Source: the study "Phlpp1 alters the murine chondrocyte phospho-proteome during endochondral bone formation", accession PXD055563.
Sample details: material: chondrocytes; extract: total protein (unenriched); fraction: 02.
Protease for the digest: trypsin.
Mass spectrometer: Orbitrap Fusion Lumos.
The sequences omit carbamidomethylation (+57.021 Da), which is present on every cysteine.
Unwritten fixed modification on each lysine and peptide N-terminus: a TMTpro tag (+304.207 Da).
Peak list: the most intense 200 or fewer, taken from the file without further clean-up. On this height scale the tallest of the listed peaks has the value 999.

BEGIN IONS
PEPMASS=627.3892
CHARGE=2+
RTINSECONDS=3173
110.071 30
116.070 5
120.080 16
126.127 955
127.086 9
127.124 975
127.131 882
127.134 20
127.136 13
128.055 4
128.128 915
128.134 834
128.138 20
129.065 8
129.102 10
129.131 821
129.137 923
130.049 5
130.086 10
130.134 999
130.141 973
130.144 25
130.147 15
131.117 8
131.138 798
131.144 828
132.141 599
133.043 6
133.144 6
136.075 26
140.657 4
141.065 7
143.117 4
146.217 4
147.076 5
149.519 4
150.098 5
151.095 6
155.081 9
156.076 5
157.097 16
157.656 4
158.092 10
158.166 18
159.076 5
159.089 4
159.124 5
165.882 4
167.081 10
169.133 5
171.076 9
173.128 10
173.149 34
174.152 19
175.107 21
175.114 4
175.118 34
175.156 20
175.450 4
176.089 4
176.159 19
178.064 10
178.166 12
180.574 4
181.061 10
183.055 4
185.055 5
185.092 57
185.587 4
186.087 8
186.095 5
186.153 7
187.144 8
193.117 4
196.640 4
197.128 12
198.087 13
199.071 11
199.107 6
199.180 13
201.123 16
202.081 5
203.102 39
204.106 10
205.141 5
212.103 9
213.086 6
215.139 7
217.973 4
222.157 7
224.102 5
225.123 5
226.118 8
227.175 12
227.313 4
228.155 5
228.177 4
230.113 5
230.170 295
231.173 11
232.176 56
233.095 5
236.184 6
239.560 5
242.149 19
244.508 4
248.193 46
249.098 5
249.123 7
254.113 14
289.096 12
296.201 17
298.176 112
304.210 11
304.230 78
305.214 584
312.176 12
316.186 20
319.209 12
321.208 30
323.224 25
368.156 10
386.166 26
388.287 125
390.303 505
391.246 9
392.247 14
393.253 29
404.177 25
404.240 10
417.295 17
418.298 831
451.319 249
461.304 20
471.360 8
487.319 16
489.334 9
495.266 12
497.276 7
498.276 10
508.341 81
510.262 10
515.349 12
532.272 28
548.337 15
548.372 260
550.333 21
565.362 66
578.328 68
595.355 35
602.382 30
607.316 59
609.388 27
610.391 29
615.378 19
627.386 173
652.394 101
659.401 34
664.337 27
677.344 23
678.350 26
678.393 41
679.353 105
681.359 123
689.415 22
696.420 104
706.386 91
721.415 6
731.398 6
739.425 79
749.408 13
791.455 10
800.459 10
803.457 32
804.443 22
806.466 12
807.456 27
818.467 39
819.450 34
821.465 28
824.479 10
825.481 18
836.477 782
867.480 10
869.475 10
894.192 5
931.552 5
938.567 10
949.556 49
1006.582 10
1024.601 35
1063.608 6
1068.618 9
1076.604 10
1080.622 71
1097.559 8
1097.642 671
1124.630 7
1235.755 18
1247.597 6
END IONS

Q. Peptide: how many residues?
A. Residues: 7.

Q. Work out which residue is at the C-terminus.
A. Lysine, i.e. K.

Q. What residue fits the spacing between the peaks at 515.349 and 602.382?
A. That is a gap of 87.033, so it matches serine (S) (residue mass 87.032).

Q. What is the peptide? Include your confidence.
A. IPSSGGK
Posterior probability: 0.99
Not ruled out: n/a

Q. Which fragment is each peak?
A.
| m/z | ion |
|---|---|
| 126.127 | reporter ion |
| 127.124 | reporter ion |
| 127.131 | reporter ion |
| 127.134 | reporter ion |
| 127.136 | reporter ion |
| 128.128 | reporter ion |
| 128.134 | reporter ion |
| 128.138 | reporter ion |
| 129.131 | reporter ion |
| 129.137 | reporter ion |
| 130.134 | reporter ion |
| 130.141 | reporter ion |
| 130.144 | reporter ion |
| 130.147 | reporter ion |
| 131.138 | reporter ion |
| 131.144 | reporter ion |
| 132.141 | reporter ion |
| 133.144 | reporter ion |
| 157.097 | int(PS-28) |
| 167.081 | int(PS-18) |
| 185.092 | int(PS) |
| 186.095 | int(PS) M+1 |
| 202.081 | int(SGG) |
| 305.214 | cleaved tag |
| 386.166 | int(PSSGG) |
| 390.303 | a1 |
| 418.298 | b1 |
| 451.319 | y1 |
| 508.341 | y2 |
| 515.349 | b2 |
| 548.337 | y3-17 |
| 565.362 | y3 |
| 602.382 | b3 |
| 627.386 | prec^2 |
| 652.394 | y4 |
| 689.415 | b4 |
| 721.415 | y5-18 |
| 739.425 | y5 |
| 803.457 | b6 |
| 818.467 | y6-18 |
| 819.450 | y6-17 |
| 836.477 | y6 |

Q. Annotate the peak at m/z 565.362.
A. The annotation at m/z 565.362 is y3, which stands for the last 3 residues (GGK), charge 1+.